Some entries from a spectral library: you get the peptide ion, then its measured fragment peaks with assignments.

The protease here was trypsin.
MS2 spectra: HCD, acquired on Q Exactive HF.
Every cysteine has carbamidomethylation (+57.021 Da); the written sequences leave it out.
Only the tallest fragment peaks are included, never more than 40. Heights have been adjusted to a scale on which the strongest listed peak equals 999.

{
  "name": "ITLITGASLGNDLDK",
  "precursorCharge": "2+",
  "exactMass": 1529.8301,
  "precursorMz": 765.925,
  "peakList": [[185.164,39],[187.145,196,"a2"],[197.129,264,"b2-18"],[199.181,94,"int. LI-28"],[210.079,61],[215.140,352,"b2"],[225.916,89],[227.175,42,"int. LI"],[232.061,214],[262.141,73,"y2"],[265.193,45],[299.175,45],[310.214,776,"b3-18"],[328.224,224,"b3"],[375.225,58,"y3"],[411.261,97],[413.310,64],[441.308,43,"b4"],[490.252,73,"y4"],[604.302,69,"y5"],[661.321,255,"y6"],[662.313,75],[682.369,84],[774.406,128,"y7"],[781.437,69],[861.429,243,"y8"],[862.443,94],[894.520,50],[932.477,148,"y9"],[933.468,69],[944.437,47],[989.489,548,"y10"],[1062.604,61],[1072.524,48,"y11-18"],[1073.541,46],[1090.243,60],[1090.540,999,"y11"],[1203.622,308,"y12"],[1316.734,117],[1317.717,67]]
}
Chance of being right: 99%

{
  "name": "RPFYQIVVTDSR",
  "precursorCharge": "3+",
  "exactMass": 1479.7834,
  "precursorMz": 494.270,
  "peakList": [[171.150,65],[175.119,79,"y1"],[184.699,43],[185.165,61],[202.287,44],[210.080,124],[225.893,60],[225.918,106],[232.062,271],[245.126,62,"y2-17"],[254.161,131,"b2"],[262.152,705,"y2"],[266.039,118],[310.763,45],[346.680,165,"b5^2+"],[399.913,69],[401.231,180,"b3"],[401.954,48],[440.764,224],[447.541,46],[457.099,171],[475.829,65],[478.225,324,"y4"],[536.293,44],[564.291,254,"b4"],[577.296,999,"y5"],[581.324,159],[664.358,108,"a5"],[676.362,476,"y6"],[692.353,815,"b5"],[747.900,40],[775.428,56],[777.443,284,"a6"],[779.456,50],[789.449,170,"y7"],[805.434,434,"b6"],[876.513,88,"a7"],[904.507,106,"b7"],[1132.098,44]]
}
Chance of being right: 99%

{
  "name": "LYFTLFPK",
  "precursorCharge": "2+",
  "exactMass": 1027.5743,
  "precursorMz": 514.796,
  "peakList": [[120.081,154,"immonium F"],[129.102,58,"y1-18"],[130.087,12,"y1-17"],[136.076,999,"immonium Y"],[147.113,72,"y1"],[187.144,14,"int. TL-28"],[215.140,36,"int. TL"],[221.129,27],[225.904,16],[226.156,97,"y2-18"],[231.114,42],[244.166,746,"y2"],[245.131,14,"int. FP"],[249.160,941,"a2"],[277.155,189,"b2"],[283.145,45,"int. YF-28"],[311.140,27,"int. YF"],[344.198,278,"int. FTL-18"],[362.209,108,"int. FTL"],[373.224,14,"y3-18"],[391.235,226,"y3"],[394.177,36,"int. YFT-18"],[412.189,45,"int. YFT"],[464.255,12],[481.283,68],[491.264,22],[497.277,19,"a4"],[504.321,85,"y4"],[507.262,49,"b4-18"],[509.278,44,"int. FTLF"],[525.275,38,"b4"],[605.367,206,"y5"],[627.324,14],[644.347,26],[654.332,22],[672.344,15],[734.429,40,"y6-18"],[752.435,684,"y6"],[897.492,17,"y7-18"],[915.499,199,"y7"]]
}
Chance of being right: 99%

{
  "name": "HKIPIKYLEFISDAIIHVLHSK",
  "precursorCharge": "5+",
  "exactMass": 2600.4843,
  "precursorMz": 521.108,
  "peakList": [[203.066,136,"int. SD"],[225.899,87],[234.146,179,"y2"],[249.158,88],[266.162,156,"b2"],[274.104,397,"int. SDA"],[299.064,100],[300.063,83],[301.061,181],[359.193,90],[360.713,114,"y6^2+"],[361.237,86,"b3-18"],[371.206,136,"y3"],[379.246,181,"b3"],[387.189,247,"int. ISDA"],[417.037,123],[417.255,130,"y7^2+"],[473.797,119,"y8^2+"],[484.288,148,"y4"],[497.313,120,"b8^2+"],[503.092,85],[509.315,348,"y9^2+"],[548.344,84],[561.842,471,"b9^2+"],[566.828,216,"y10^2+"],[583.353,247,"y5"],[601.340,170,"y11-18^2+"],[610.345,999,"y11^2+"],[621.374,108],[626.373,113,"b10-18^2+"],[635.373,762,"b10^2+"],[637.341,132],[666.889,98,"y12^2+"],[720.415,417,"y6"],[736.406,88],[833.502,318,"y7"],[849.495,102],[891.509,131],[986.561,82],[1004.585,102]]
}
Chance of being right: 99%